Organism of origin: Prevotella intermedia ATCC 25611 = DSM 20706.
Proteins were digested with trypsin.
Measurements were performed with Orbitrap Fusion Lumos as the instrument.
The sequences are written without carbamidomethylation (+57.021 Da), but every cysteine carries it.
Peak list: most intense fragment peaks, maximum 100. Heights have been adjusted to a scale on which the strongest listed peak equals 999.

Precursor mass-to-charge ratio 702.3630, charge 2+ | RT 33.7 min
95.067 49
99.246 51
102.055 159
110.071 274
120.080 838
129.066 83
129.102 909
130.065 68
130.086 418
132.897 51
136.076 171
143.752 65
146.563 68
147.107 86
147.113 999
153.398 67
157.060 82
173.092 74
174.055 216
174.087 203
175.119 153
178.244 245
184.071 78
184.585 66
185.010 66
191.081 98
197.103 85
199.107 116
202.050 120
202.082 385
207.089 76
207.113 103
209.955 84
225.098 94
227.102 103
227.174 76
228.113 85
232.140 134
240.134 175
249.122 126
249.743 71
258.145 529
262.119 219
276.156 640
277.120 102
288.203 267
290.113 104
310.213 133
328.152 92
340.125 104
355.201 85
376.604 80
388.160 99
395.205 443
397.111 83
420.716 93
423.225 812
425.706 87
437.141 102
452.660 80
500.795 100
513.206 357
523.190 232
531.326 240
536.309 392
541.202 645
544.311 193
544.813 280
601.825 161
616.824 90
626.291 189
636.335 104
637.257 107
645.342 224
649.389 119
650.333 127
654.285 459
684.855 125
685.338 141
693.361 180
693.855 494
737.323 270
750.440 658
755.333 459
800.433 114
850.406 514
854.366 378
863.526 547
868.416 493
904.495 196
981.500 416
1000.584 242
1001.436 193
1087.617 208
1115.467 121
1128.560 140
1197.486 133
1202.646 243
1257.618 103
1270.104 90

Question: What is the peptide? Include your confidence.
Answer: NSDSHITIIFEK (99%)

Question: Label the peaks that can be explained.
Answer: 102.055 imm E, 110.071 imm H, 120.080 imm F, 129.102 y1-H2O, 130.086 y1-NH3, 147.113 y1, 174.087 a2, 184.071 b2-H2O, 197.103 internal-SH-CO, 202.082 b2, 207.089 internal-SH-H2O, 225.098 internal-SH, 227.174 internal-II, 249.122 internal-FE-CO, 258.145 y2-H2O, 276.156 y2, 277.120 internal-FE, 340.125 internal-DSH, 423.225 y3, 425.706 b8-H2O(2+), 500.795 y8(2+), 513.206 a5, 523.190 b5-H2O, 536.309 y4, 541.202 b5, 544.311 y9(2+), 601.825 y10(2+), 626.291 a6, 636.335 y11-H2O(2+), 637.257 b6-NH3, 645.342 y11(2+), 649.389 y5, 654.285 b6, 693.361 parent-H2O(2+), 693.855 parent-NH3(2+), 737.323 b7-H2O, 750.440 y6, 755.333 b7, 850.406 b8-H2O, 863.526 y7, 868.416 b8, 981.500 b9, 1000.584 y8, 1087.617 y9, 1128.560 b10, 1202.646 y10, 1257.618 b11

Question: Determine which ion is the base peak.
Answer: It is y1 at m/z 147.113: the last residue (K), charge 1+.